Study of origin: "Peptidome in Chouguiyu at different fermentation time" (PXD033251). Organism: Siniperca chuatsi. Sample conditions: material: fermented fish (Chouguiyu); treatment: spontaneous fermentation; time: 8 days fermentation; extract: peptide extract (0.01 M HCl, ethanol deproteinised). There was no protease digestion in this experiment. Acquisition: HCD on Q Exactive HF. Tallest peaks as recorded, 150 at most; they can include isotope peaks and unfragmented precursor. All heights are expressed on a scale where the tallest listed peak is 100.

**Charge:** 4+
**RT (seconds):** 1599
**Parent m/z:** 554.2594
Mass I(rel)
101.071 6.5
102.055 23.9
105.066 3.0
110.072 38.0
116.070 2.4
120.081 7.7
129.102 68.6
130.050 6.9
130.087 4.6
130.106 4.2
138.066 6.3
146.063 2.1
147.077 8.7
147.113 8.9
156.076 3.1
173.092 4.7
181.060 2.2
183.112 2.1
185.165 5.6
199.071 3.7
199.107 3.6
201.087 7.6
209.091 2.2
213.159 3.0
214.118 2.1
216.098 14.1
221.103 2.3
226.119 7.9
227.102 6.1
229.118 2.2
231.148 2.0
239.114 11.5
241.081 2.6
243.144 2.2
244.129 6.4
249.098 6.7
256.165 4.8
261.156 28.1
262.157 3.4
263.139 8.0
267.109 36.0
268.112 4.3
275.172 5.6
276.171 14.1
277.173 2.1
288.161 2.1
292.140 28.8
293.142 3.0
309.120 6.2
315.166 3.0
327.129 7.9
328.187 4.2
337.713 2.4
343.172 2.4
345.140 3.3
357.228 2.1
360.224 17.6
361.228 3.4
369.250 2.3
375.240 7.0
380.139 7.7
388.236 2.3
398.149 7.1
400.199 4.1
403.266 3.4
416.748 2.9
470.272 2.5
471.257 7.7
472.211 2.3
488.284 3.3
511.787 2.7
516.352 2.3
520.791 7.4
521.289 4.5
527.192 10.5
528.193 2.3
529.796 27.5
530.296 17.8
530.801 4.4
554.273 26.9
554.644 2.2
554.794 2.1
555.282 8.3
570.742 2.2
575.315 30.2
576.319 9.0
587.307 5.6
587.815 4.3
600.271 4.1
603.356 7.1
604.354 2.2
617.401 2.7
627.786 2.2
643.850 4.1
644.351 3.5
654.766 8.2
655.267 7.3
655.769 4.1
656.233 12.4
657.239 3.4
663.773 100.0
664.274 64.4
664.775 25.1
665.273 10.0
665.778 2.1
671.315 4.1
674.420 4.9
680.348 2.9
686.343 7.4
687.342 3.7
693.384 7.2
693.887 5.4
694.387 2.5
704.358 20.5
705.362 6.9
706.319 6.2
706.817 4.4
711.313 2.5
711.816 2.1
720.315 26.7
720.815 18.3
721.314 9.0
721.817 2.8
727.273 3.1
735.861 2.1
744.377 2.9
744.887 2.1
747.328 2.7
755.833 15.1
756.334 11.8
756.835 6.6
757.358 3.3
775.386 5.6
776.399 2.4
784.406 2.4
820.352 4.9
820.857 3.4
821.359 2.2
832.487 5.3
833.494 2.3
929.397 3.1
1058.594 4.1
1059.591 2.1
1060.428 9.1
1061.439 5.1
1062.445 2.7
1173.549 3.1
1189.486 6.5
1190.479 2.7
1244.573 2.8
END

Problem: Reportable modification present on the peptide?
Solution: None.

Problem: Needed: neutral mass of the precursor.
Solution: Take the m/z, subtract 1.00728, multiply what remains by 4, and you get 2213.008 Da.

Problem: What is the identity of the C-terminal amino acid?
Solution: The residue is lysine (K).

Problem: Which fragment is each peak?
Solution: y_1 +K at 147.113; y_2 +N at 261.156; y_3 +V at 360.224; y_4 +Q at 488.284; y_5 +S at 575.315; y_5++ at 288.161; y_6 +E at 704.358; y_12++ at 680.348; y_13++ +Q at 744.377; b_2 +HE at 267.109; b_3 +M at 398.149; b_4 +E at 527.192; b_5 +E at 656.233; b_6 +A at 727.273; b_9++ +QER at 570.742; b_11++ +AD at 663.773; b_12++ +I at 720.315; b_13++ +A at 755.833; b_14++ +E at 820.352; y_1-H2O at 129.102; y_1-NH3 at 130.087; y_2-H2O at 243.144; y_2-NH3 at 244.129; y_4-H2O at 470.272; y_4-NH3 at 471.257; y_6-H2O at 686.343; y_13-NH3++ at 735.861; b_2-H2O at 249.098; b_3-H2O at 380.139; b_11-H2O++ at 654.766; b_12-H2O++ at 711.313; a_2 at 239.114; internal EA-CO at 173.092; internal EA at 201.087; internal VN at 214.118; internal SQ at 216.098; internal DI at 229.118; internal SQV at 315.166; internal ESQ-H2O at 327.129; internal RAD at 343.172; internal ESQ at 345.140; Imm-Q at 101.071; Imm-E at 102.055; Imm-H at 110.072; y_1-H2O iso1 at 130.106; y_2 iso1 at 262.157; b_2 iso1 at 268.112; y_3 iso1 at 361.228; b_4 iso1 at 528.193; y_5 iso1 at 576.319; b_11-H2O++ iso1 at 655.267; b_11-H2O++ iso2 at 655.769; b_5 iso1 at 657.239; b_11++ iso1 at 664.274; b_11++ iso2 at 664.775; b_11++ iso3 at 665.273; y_6-H2O iso1 at 687.342; y_6 iso1 at 705.362; b_12-H2O++ iso1 at 711.816; b_12++ iso1 at 720.815; b_12++ iso2 at 721.314; b_12++ iso3 at 721.817; b_13++ iso1 at 756.334; b_13++ iso2 at 756.835; b_14++ iso1 at 820.857; b_14++ iso2 at 821.359

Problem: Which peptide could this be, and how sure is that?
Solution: HEMEEAQERADIAESQVNK - 0.99

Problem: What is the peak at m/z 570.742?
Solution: The signal at m/z 570.742 is annotated b_9++: the first 9 residues (HEMEEAQER), charge 2+.

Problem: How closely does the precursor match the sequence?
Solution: The m/z calculates to 554.2577, so the error is +3.0 ppm.